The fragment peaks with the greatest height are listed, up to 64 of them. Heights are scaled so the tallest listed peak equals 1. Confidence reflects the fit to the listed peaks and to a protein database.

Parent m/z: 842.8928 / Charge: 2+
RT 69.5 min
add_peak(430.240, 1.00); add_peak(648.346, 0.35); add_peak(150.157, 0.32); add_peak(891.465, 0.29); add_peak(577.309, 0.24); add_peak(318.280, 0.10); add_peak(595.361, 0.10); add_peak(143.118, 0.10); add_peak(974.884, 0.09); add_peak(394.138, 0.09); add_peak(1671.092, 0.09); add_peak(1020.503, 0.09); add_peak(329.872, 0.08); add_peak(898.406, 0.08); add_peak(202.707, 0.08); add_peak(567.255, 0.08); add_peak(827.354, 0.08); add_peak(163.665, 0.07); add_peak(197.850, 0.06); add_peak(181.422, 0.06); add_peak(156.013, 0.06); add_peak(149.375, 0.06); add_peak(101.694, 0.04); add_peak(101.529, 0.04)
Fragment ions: 430.240 [y(4)+]; 648.346 [y(6)+]; 891.465 [y(9)+]; 577.309 [y(5)+]; 143.118 [a(2)+]; 1020.503 [y(10)+]
Hits:
* GLEDSYEGSVAFPTGR	90%
Modifications: none
Elemental formula: C73H109N19O27
Error: -1.8 ppm
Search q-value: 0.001
Measured neutral mass: 1683.771 Da

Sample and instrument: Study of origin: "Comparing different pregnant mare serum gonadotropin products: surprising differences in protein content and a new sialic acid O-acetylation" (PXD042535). Species: Equus caballus. The study compares the protein composition and the site-specific N-glycosylation of four commercial pregnant mare serum gonadotropin (equine chorionic gonadotropin) products by proteomics. Each product is one run, analysed for protein identification and glycopeptides. Sample details: material: pregnant mare serum gonadotropin product; product: company C. The peptides come from proteins digested with trypsin. Note that the instrument was Q Exactive.